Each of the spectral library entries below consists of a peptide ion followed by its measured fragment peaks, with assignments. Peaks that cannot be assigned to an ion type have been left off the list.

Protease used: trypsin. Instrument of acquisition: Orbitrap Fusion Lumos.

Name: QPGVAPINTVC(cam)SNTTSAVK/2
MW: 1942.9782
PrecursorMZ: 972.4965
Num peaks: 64
101.071 18 a1
129.102 873 y1-H2O
130.086 76 y1-NH3
133.043 38 imm(C(cam))
147.113 170 y1
155.081 64 int. PG
157.097 36 int. GV
169.096 58 int. AP
183.149 257 int. PI-CO
198.086 28 int. NT-H2O
198.123 42 a2
208.108 288 b2-H2O
209.092 100 b2-NH3
211.144 103 int. PI
216.097 54 int. NT
226.118 77 b2
228.133 51 int. IN
246.181 141 y2
248.070 48 int. C(cam)S
254.149 111 int. PGV
265.129 85 b3-H2O
282.181 37 int. API
315.166 34 int. NTV
317.217 99 y3
325.186 309 int. PIN
362.110 52 int. C(cam)SN
364.197 262 b4-H2O
365.181 999 b4-NH3
382.209 49 b4
404.247 185 y4
426.235 109 int. PINT
435.233 296 b5-H2O
436.218 354 b5-NH3
453.246 89 b5
463.161 42 int. C(cam)SNT
475.199 38 int. NTVC(cam)
505.297 148 y5
525.302 47 int. PINTV
532.286 34 b6-H2O
606.343 122 y6
645.371 60 b7-H2O
685.330 42 int. PINTVC(cam)
703.365 44 y7-NH3
720.387 95 y7
737.861 49 y14-NH3(2+)
746.380 113 y14(2+)
759.414 41 b8-H2O
807.427 175 y8
860.459 79 b9-H2O
949.434 51 y9-H2O
950.424 40 y9-NH3
959.532 290 b10-H2O
967.451 576 y9
1066.519 219 y10
1119.554 118 b11-H2O
1167.557 267 y11
1264.572 72 y12-NH3
1281.609 445 y12
1320.628 54 b13-H2O
1394.691 80 y13
1421.676 154 b14-H2O
1474.727 91 y14-NH3
1491.743 515 y14
1562.772 184 y15
Confidence: very strong

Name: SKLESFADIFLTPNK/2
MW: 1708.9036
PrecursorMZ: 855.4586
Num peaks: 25
102.054 42 imm(E)
120.081 105 imm(F)
129.102 489 y1-H2O
147.112 96 y1
198.123 75 b2-H2O
199.107 38 b2-NH3
216.134 193 b2
261.156 107 y2
311.208 82 b3-H2O
329.220 121 b3
341.182 62 y3-NH3
358.208 469 y3
458.260 64 b4
459.258 167 y4
572.336 44 y5
763.413 48 b7
878.429 72 b8
929.492 517 y8-H2O
930.491 999 y8-NH3
947.523 52 y8
991.506 42 b9
1018.558 93 y9
1165.611 40 y10
1252.651 119 y11
1381.689 65 y12
Confidence: very strong